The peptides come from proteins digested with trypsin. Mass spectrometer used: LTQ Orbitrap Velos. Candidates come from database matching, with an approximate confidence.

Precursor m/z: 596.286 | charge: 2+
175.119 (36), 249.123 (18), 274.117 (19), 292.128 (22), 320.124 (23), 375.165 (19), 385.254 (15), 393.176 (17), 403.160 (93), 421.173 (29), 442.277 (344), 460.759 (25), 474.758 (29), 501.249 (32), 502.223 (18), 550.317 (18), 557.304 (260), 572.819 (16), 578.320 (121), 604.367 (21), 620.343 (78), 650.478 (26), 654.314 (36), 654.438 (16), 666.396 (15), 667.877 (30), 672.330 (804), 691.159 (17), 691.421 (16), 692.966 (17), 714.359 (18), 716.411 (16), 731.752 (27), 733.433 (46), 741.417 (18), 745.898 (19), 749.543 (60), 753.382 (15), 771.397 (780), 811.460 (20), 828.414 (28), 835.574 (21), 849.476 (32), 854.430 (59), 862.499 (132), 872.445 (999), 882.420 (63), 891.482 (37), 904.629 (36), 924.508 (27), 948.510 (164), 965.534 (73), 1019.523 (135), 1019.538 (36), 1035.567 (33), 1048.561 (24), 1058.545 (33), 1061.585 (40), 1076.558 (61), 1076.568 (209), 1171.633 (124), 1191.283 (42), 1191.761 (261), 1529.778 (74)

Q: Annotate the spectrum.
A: 175.119 -> y1; 385.254 -> y3; 442.277 -> y4; 557.304 -> y5; 672.330 -> y6; 771.397 -> y7; 872.445 -> y8; 1019.523 -> y9; 320.124 -> b3; 421.173 -> b4; 654.314 -> y6-H2O; 753.382 -> y7-H2O; 854.430 -> y8-H2O; 403.160 -> b4-H2O; 292.128 -> a3; 393.176 -> a4; 249.123 -> FT internal

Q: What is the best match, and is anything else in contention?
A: N(+0.98)GFTVDDGPLR (prob. 98%)

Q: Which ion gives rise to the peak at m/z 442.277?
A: The peak at m/z 442.277 comes from y4, that is, the last 4 residues (GPLR), charge 1+.